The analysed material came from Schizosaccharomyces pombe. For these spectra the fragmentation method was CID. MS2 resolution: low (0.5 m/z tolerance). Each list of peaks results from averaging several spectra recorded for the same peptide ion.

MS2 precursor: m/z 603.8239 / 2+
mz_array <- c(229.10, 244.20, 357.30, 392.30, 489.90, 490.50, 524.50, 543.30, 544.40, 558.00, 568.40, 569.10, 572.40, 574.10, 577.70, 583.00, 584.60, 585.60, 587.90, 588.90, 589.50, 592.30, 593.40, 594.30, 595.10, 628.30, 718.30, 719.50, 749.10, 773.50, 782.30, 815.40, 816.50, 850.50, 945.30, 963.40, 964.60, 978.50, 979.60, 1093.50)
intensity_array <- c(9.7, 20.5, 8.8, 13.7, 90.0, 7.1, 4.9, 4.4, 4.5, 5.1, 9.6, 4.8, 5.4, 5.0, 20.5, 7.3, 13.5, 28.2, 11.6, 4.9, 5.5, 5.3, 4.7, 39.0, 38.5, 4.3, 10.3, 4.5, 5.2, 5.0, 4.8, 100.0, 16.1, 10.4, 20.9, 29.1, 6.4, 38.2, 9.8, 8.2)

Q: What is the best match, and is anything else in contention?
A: IDYPDFVIPK (almost certain)

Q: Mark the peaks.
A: {"229.10": "b2+", "244.20": "y2+", "357.30": "y3+", "392.30": "b3+", "489.90": "y8++", "718.30": "y6+", "815.40": "y7+", "816.50": "y7+ isotope", "850.50": "b7+", "945.30": "b8-H2O+", "963.40": "b8+", "964.60": "b8+ isotope", "978.50": "y8+", "979.60": "y8+ isotope", "1093.50": "y9+"}

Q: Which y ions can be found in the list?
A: y2, y3, y6, y7, y8 and y9.

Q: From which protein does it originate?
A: Uracil-DNA glycosylase (ung1, O74834), residues 176 to 185.

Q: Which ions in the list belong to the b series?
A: b2, b3, b7 and b8.